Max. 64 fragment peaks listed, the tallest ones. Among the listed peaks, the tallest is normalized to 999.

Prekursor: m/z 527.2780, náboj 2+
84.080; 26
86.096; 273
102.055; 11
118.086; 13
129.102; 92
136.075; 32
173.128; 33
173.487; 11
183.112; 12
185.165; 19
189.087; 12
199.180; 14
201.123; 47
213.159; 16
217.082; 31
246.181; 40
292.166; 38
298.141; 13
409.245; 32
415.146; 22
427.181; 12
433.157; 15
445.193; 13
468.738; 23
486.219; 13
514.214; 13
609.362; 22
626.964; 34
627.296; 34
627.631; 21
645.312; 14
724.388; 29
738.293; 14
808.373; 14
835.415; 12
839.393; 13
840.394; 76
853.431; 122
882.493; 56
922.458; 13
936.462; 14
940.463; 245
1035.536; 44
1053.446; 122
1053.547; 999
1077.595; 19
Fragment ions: 1053.547 -> p | 86.096 -> immonium L/I | 940.463 -> y8 | 853.431 -> y7 | 201.123 -> b2 | 246.181 -> y2 | 627.296 -> b6-H2O | 173.128 -> a2 | 409.245 -> y3 | 136.075 -> immonium Y | 724.388 -> y6 | 84.080 -> immonium K-NH3 | 468.738 -> b8++ | 609.362 -> y5 | 433.157 -> SEDT internal | 645.312 -> b6 | 808.373 -> b7 | 936.462 -> b8 | 118.086 -> y1 | 922.458 -> y8-H2O | 445.193 -> b4 | 183.112 -> b2-H2O | 427.181 -> b4-H2O | 835.415 -> y7-H2O | 102.055 -> immonium E
Interpretation: ISEDTVYKV 0.99
PTMs: none | Formula: C47H76N10O17 | Calculated monoisotopic mass: 1052.5390 Da | Protein match: WD repeat-containing protein 76 (WDR76, Q9H967) | Location: 303-311 | Protein's organism: Homo sapiens | Precursor neutral mass: 1052.541 Da | Order not shown by the fragments: T5-V6

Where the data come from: Sample origin: Homo sapiens. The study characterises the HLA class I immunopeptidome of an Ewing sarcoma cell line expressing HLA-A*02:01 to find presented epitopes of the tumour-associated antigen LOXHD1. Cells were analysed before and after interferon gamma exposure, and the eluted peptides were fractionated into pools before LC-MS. Sample details: run type: fraction series; strain: SK-N-MC expressing HLA-A*02:01; material: cells; health: Ewing sarcoma; treatment: untreated; extract: HLA class I peptides (bb7.2 immunoprecipitation); fraction: 5. Undigested sample; no protease applied. Which instrument? Orbitrap Fusion.